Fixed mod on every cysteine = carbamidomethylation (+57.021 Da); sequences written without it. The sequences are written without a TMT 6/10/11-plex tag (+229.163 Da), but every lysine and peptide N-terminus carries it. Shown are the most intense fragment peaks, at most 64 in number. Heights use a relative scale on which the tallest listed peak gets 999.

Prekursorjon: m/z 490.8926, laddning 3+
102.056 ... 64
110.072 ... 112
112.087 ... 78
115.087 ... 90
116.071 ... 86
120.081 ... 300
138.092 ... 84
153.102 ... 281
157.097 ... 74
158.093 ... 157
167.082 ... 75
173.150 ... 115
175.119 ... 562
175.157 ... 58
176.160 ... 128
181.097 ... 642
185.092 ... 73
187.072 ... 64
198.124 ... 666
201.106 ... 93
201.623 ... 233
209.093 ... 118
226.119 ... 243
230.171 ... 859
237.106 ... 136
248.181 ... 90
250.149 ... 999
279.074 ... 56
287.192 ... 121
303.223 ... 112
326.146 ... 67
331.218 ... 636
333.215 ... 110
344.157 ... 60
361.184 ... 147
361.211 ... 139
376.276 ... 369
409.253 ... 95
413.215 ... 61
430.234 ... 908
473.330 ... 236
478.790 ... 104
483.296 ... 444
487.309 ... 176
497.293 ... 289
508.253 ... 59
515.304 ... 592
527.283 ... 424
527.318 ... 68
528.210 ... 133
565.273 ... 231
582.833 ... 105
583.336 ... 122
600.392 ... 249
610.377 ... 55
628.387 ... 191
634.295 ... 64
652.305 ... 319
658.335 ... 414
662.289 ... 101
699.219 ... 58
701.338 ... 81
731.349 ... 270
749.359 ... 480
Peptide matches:
#1 MS[Phospho]PPPSGFGER (secure)
PTMs: phosphorylation on S2
Calculated mass: 1469.6577 Da
Precursor error: -1.2 ppm
Backbone bonds with an ion: 8 of 10
Precursor neutral mass: 1469.656 Da
Stretches of unproven order: G9-E10
Labelled peaks:
175.119: y1
361.184: y3
181.097: y3^2+
508.253: y4
565.273: y5
652.305: y6
749.359: y7
361.211: b1
528.210: b2
158.093: y1-NH3
344.157: y3-NH3
634.295: y6-H2O
731.349: y7-H2O
430.234: b2-H3PO4
527.283: b3-H3PO4
333.215: a1
102.056: imm(E)
112.087: imm(R-NH3)
120.081: imm(F)
230.171: whole tag

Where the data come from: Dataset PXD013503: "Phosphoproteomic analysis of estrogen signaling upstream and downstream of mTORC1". The material is from Homo sapiens. Sample conditions: strain: MCF-7; material: cells; mixed conditions: estrogen; estrogen plus rapamycin. These spectra were measured on Q Exactive.